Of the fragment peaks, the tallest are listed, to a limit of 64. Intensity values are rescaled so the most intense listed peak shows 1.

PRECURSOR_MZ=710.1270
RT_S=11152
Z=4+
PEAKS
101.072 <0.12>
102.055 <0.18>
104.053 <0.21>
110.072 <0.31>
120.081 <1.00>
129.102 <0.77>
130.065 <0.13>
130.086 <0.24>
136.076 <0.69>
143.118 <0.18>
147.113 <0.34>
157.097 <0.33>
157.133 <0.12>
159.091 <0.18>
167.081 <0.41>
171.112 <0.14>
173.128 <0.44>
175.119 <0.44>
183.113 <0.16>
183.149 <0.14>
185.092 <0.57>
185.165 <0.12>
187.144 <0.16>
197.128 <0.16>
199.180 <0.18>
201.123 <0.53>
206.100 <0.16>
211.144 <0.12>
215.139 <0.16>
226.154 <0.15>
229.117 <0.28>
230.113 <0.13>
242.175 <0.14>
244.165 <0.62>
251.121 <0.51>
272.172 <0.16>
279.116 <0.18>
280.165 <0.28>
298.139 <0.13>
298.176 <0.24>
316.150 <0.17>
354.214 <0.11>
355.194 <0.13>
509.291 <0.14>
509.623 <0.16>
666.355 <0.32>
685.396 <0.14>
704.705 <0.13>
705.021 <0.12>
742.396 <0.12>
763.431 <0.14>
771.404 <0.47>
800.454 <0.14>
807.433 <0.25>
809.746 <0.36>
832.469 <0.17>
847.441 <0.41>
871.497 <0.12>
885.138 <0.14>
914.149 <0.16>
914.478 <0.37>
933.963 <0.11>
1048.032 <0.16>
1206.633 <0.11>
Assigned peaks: 185.092 = b2; 771.404 = y19(3+); 175.119 = y1; 167.081 = b2-18; 847.441 = y21(3+); 914.478 = y23(3+)+i; 809.746 = y20(3+); 157.097 = a2; 666.355 = y16(3+); 280.165 = b3-18; 298.176 = b3; 102.055 = imm. E; 316.150 = LDS internal; 914.149 = y23(3+); 1048.032 = y17-17(2+); 509.623 = y12(3+)+i; 885.138 = y22(3+); 509.291 = y12(3+); 763.431 = y12(2+); 704.705 = y17(3+); 298.139 = LDS-18 internal; 742.396 = y18(3+)
Ranked matches:
- PSILDSLDLNEDEREVLINNINRR - highly likely, 90%
Modifications: none
Molecular formula: C119H201N37O43
Protein match: Eukaryotic translation initiation factor 2 subunit 1 (EIF2S1, P05198)
Position in protein: 160-183

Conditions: The sample originates from Homo sapiens. The fragmentation method was HCD.